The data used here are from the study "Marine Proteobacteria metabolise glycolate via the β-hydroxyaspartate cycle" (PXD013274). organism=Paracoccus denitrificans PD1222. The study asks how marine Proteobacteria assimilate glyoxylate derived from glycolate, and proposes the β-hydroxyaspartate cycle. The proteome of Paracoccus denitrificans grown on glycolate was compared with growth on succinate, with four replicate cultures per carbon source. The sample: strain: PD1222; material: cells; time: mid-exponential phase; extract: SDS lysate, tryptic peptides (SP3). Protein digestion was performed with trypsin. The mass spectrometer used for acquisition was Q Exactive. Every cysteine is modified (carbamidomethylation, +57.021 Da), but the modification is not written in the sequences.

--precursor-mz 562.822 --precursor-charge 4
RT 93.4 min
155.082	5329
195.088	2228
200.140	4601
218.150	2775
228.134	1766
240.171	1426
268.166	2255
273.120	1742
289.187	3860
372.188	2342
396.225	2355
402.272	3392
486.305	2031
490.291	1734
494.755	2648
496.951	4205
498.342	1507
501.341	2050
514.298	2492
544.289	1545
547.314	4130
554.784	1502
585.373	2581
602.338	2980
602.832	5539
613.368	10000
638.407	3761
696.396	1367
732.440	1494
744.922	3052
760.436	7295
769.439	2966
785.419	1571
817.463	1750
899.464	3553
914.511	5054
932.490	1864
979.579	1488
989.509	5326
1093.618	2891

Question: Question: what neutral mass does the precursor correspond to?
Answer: A neutral mass of 2247.259 Da follows from (m/z − 1.00728) × 4.

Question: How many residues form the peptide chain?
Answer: Residue count: 22.

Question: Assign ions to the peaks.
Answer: y2 +AK (218.150); y3 +A (289.187); y4 +I (402.272); y5 +V (501.341); y7 +MH (769.439); y9 +PL (979.579); y9++ (490.291); y11 +GG (1093.618); y11++ (547.314); y14++ +GLQ (696.396); y15++ +P (744.922); y15+++ (496.951); b5 (514.298); b6 +V (613.368); b7 +F (760.436); b9 +PG (914.511); y2-H2O (200.140); y12-NH3++ (602.832); a5 (486.305); a6 (585.373); a7 (732.440); internal-PG (155.082); internal-IN (228.134); internal-PGL (268.166); internal-NSA (273.120); internal-NSAV (372.188); internal-PGLQ (396.225)

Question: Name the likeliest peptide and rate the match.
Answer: KINSAVFPGLQGGPLMHVIAAK 99%